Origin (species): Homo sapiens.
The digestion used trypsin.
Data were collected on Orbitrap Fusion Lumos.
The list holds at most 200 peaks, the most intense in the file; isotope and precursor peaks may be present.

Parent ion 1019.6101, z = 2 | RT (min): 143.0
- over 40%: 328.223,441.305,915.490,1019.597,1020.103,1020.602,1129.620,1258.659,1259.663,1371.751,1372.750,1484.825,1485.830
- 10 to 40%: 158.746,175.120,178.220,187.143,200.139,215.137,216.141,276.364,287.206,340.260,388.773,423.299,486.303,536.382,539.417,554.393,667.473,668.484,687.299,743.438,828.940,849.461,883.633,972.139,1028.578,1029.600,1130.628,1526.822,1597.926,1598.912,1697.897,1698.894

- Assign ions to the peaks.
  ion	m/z
y1+ +R	175.120
y4+ +PTI	486.303
y6+ +KE	743.438
y8+ +GD	915.490
y9+ +L	1028.578
y10+ +T	1129.620
y11+ +E	1258.659
y12+ +L	1371.751
y13+ +L	1484.825
y14+ +L	1597.926
b2+ +TI	215.137
b3+ +L	328.223
b4+ +L	441.305
b5+ +L	554.393
b6+ +L	667.473
b4-H2O+	423.299
b5-H2O+	536.382
a2+	187.143
internal ILL	340.260
b2+ M+1	216.141
y10+ M+1	1130.628
y11+ M+1	1259.663
y12+ M+1	1372.750
y13+ M+1	1485.830

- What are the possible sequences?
  1. TILLLLLETLGDKEPTIR (confidence 0.99)

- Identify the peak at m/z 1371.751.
  m/z 1371.751 is assigned as y12+, that is, the last 12 residues (LETLGDKEPTIR), charge 1+.

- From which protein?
  CLIP-associating protein 2 (CLASP2, O75122), residues 1102 to 1119.